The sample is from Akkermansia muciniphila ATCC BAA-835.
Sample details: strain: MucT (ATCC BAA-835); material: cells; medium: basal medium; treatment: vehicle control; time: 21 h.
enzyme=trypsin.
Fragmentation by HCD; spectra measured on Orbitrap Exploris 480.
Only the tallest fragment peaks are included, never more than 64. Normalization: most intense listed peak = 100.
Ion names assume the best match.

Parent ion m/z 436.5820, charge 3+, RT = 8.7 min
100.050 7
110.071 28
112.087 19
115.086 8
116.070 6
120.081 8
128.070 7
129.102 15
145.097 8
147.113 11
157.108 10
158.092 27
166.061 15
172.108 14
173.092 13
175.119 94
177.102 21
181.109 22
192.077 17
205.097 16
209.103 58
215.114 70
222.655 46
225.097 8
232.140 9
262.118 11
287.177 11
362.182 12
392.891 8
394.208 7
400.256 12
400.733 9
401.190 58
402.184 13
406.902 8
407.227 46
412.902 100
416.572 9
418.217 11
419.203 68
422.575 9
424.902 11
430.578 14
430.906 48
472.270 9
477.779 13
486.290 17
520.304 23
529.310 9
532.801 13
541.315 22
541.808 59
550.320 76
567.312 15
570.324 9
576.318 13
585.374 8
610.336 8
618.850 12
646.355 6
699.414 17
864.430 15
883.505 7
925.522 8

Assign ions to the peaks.
175.12 (y1); 222.66 (y3²⁺); 287.18 (y4²⁺); 486.29 (y7²⁺); 550.32 (y8²⁺); 618.85 (y9²⁺); 412.90 (y9³⁺); 209.10 (b2); 864.43 (b7); 567.31 (b9²⁺); 157.11 (y1-H2O); 158.09 (y1-NH3); 477.78 (y7-NH3²⁺); 541.32 (y8-H2O²⁺); 541.81 (y8-NH3²⁺); 610.34 (y9-NH3²⁺); 181.11 (a2); 430.58 (prec-H2O³⁺); 430.91 (prec-NH3³⁺); 110.07 (imm. H); 112.09 (imm. R-NH3)

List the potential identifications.
AHQLREELRR (confidence 99%)